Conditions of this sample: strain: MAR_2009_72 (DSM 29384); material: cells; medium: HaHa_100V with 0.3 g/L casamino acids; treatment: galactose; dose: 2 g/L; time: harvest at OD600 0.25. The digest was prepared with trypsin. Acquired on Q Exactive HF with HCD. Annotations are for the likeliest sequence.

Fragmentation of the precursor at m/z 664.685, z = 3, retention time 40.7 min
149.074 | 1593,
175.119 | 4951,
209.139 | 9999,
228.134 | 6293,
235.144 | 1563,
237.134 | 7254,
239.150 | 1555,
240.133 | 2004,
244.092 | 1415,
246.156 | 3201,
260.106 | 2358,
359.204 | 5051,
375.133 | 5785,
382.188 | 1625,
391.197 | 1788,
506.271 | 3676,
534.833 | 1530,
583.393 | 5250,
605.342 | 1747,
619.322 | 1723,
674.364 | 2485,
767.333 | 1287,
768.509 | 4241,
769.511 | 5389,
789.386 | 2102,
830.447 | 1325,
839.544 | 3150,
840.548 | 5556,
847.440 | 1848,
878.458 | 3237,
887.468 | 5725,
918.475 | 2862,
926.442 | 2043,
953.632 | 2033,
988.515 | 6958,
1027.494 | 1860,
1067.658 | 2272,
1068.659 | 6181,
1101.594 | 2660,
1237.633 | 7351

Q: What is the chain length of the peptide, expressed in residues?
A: The peptide is 16 residues long.

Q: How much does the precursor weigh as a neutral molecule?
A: 1991.033 Da [(m/z − 1.00728) × 3].

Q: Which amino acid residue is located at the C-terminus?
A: R = arginine.

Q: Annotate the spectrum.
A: y1 +R = 175.119, y2 +A = 246.156, y5 +IWE = 674.364, y6 +D = 789.386, y7 +H = 926.442, y8 +T = 1027.494, y10 +PL = 1237.633, y10^2+ = 619.322, y14^2+ = 878.458, b2 +HV = 237.134, b3-H2O = 382.188, a2 = 209.139, int(YVQ) = 391.197

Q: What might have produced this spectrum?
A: HVYVQKPLTHDIWEAR - confident, 99%
Further peaks fit a co-eluting peptide: LNLTGSNNNIIR, 2+, precursor 664.87. Ions: b2 = 228.134, y7 = 830.447, y8 = 887.468, y9 = 988.515, y10 = 1101.594